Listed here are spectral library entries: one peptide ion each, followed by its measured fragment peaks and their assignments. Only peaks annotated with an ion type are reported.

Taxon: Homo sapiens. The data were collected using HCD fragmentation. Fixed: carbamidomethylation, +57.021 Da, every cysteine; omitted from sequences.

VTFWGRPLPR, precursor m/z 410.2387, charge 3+
120.082 <16> (immonium F)
159.092 <8> (immonium W)
173.129 <18> (a2)
175.120 <13> (y1)
183.114 <3> (b2-H2O)
201.124 <9> (b2)
255.146 <5> (y2-NH3)
348.220 <9> (y6 2+)
441.261 <28> (y7 2+)
482.311 <16> (y4)
514.796 <92> (y8 2+)
556.314 <7> (y9-H2O 2+)
565.320 <100> (y9 2+)
678.408 <15> (y6-NH3)
864.490 <8> (y7-NH3)
P(correct): 99%